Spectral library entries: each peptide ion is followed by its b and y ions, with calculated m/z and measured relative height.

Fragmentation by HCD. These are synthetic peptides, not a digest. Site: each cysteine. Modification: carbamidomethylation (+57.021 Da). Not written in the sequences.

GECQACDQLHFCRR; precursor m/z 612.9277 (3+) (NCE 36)
175.12 47 y1
187.07 25 b2
319.66 3 y4++
347.10 12 b3
388.19 9 y5++
444.73 8 y6++
475.16 4 b4
491.25 2 y3
508.76 87 y7++
566.28 25 y8++
646.29 59 y9++
681.81 100 y10++
745.84 34 y11++
825.86 56 y12++

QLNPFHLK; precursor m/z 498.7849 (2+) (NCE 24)
147.11 13 y1
242.15 33 b2
260.20 17 y2
321.19 16 y5++
356.19 13 b3
378.21 14 y6++
397.26 15 y3
425.73 2 b7++
434.76 2 y7++
544.32 9 y4
641.38 100 y5
737.37 5 b6
755.42 76 y6
850.46 5 b7
868.50 7 y7

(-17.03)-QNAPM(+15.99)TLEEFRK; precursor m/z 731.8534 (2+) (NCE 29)
147.11 12 y1
226.08 5 b2
297.12 5 b3
303.21 7 y2
394.17 8 b4
450.28 11 y3
535.27 3 y8++
541.21 5 b5
579.32 15 y4
583.80 100 y9++
619.32 10 y10++
708.37 28 y5
821.45 18 y6
922.50 25 y7
1069.53 7 y8
1166.59 8 y9

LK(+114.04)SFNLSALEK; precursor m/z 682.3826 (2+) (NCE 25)
147.11 5 y1
276.16 6 y2
356.23 28 b2
389.24 5 y3
443.26 8 b3
460.28 4 y4
547.31 9 y5
590.33 2 b4
625.84 31 y10++
660.39 5 y6
704.37 2 b5
774.44 8 y7
817.46 4 b6
904.49 2 b7
921.50 13 y8
975.53 4 b8
1008.54 100 y9
1088.61 5 b9
1217.65 4 b10
1250.67 2 y10

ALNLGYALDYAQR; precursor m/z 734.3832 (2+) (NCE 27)
175.12 3 y1
185.13 13 b2
299.17 56 b3
303.18 4 y2
374.21 6 y3
412.26 8 b4
469.28 6 b5
500.25 1 y8++
537.28 16 y4
585.30 2 y10++
632.34 5 b6
642.32 3 y11++
652.30 22 y5
703.38 3 b7
765.39 30 y6
816.46 1 b8
836.43 56 y7
999.49 35 y8
1056.51 100 y9
1169.59 19 y10
1283.64 9 y11

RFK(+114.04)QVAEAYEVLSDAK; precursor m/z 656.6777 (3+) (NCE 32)
147.11 21 y1
218.15 52 y2
304.18 7 b2
333.18 18 y3
337.69 15 b4++
387.22 13 b5++
420.21 59 y4
422.74 16 b6++
487.26 23 b7++
522.78 21 b8++
533.29 87 y5
546.31 17 b3
604.31 12 b9++
632.36 90 y6
668.84 13 b10++
674.37 65 b4
761.40 100 y7
773.44 46 b5
844.48 41 b6
924.47 95 y8
973.52 45 b7
995.50 69 y9
1044.56 48 b8
1124.55 62 y10
1195.58 34 y11

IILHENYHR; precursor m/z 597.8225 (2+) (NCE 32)
175.12 28 y1
227.18 44 b2
312.18 6 y2
340.26 2 b3
428.20 100 y6++
475.24 6 y3
477.32 5 b4
484.74 84 y7++
541.28 29 y8++
589.28 28 y4
606.36 4 b5
718.33 71 y5
855.39 65 y6
883.47 4 b7
968.47 72 y7
1081.55 5 y8

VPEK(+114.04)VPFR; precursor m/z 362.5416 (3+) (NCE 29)
175.12 21 y1
197.13 3 b2
210.12 18 y3++
284.66 2 b4++
322.19 14 y2
326.17 2 b3
419.24 100 y3
493.77 8 y7++
518.31 14 y4
568.31 9 b4
760.45 10 y5
889.49 10 y6

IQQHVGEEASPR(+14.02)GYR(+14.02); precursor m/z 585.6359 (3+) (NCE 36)
189.13 9 y1
242.15 19 b2
338.70 2 y5++
352.20 1 y2
370.21 6 b3
409.22 5 y3
417.73 16 y7++
482.25 10 y8++
507.27 6 b4
546.78 7 y9++
575.29 100 y10++
606.34 1 b5
624.82 68 y11++
693.35 57 y12++
757.38 33 y13++
821.41 4 y14++
1149.56 2 y10